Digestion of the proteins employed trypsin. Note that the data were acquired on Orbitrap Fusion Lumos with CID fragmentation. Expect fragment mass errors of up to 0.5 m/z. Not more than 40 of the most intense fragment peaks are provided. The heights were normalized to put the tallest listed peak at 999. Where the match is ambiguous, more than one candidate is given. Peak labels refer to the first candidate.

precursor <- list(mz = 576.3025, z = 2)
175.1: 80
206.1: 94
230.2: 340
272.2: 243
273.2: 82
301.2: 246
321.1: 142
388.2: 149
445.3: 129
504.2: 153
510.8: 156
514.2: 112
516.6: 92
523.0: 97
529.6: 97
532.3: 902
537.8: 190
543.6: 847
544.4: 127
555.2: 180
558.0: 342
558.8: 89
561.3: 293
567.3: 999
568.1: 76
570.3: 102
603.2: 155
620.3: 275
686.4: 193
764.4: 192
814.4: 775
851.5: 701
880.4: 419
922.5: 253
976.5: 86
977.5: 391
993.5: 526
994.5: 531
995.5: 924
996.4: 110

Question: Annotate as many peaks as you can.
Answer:
| m/z | ion |
|---|---|
| 175.1 | y1 |
| 620.3 | y5 |
| 764.4 | y7 |
| 851.5 | y8 |
| 301.2 | b1 |
| 388.2 | b2 |
| 445.3 | b3 |
| 532.3 | b4 |
| 686.4 | b6 |
| 814.4 | b7 |
| 977.5 | b8 |
| 321.1 | y2-17 |
| 603.2 | y5-17 |
| 514.2 | b4-18 |
| 567.3 | parent-18^2+ |

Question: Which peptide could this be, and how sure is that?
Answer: (+229.16)-ASGSPGQYR
Probability: 99%